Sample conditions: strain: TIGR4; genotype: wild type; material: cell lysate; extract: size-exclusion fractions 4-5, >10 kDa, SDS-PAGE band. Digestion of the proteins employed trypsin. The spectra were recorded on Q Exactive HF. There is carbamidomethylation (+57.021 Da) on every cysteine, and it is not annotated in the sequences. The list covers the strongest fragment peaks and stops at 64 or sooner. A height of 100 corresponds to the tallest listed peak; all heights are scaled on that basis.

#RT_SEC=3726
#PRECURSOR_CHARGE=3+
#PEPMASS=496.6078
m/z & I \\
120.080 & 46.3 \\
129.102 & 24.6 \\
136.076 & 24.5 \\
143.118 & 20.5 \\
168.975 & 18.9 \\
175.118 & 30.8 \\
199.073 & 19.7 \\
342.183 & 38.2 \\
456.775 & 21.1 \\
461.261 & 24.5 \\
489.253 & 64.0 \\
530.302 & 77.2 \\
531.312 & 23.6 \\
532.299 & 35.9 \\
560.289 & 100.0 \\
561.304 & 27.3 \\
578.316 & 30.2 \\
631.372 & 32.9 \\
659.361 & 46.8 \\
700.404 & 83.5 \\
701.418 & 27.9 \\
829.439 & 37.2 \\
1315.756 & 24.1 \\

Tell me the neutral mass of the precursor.
Applying (m/z − 1.00728) × 3 yields 1486.802 Da.

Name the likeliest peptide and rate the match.
RGQFAVEGINQLR
Match probability: 99%

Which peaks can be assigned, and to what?
120.080 imm F; 175.118 y(1); 342.183 b(3); 461.261 a(4); 489.253 b(4); 530.302 y(4); 532.299 a(5); 560.289 b(5); 659.361 b(6); 700.404 y(6); 829.439 y(7)

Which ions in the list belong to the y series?
y1, y4, y6 and y7.